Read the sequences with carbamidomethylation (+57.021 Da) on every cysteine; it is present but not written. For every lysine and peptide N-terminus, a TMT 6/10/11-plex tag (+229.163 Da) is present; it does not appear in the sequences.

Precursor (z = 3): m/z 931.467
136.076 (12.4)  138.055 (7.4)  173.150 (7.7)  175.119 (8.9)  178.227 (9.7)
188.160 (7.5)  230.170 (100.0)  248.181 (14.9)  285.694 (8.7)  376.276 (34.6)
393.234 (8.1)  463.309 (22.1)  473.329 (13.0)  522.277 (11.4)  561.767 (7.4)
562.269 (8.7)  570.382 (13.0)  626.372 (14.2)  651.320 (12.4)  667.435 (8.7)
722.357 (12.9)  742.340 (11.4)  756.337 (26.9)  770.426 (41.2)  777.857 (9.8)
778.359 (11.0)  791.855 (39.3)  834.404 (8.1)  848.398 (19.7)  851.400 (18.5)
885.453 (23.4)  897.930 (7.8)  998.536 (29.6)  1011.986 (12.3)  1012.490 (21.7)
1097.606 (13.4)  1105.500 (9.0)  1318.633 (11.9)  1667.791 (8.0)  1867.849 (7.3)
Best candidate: YEEAERDCTQAIVLDGSYSK [99%]
Modified residues: only the fixed ones | Calculated mass: 2791.3740 Da | Matched intensity: 75% | Bond coverage: 15 of 19 | Organism: Mus musculus | Precursor neutral mass: 2791.379 Da | Residues whose order the peaks leave open: R6-D7, C8-Q10, G16-S17
Labelled peaks:
Imm-Y	136.076
whole tag	230.170
y1	376.276
b1	393.234
y2	463.309
b2	522.277
b7++	561.767
b7++ 13C	562.269
y3	626.372
b3	651.320
b4	722.357
b10++	756.337
y5	770.426
b11++	791.855
b12++	848.398
b5	851.400
y6	885.453
b13++	897.930
y7	998.536
b15++	1011.986
b15++ 13C	1012.490
y8	1097.606
b7-NH3	1105.500

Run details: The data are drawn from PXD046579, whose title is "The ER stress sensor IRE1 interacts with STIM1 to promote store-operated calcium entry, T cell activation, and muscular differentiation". The specimen is from Mus musculus. Sample conditions: strain: mouse embryonic fibroblasts; material: cells; medium: 25 mM glucose medium; extract: Fe-NTA phosphopeptide enrichment; mixed genotypes: IRE1 knockout and IRE1 knockout with IRE1-HA re-expression. Peptides were generated by digestion with trypsin. MS2 spectra: HCD, acquired on Orbitrap Fusion Lumos.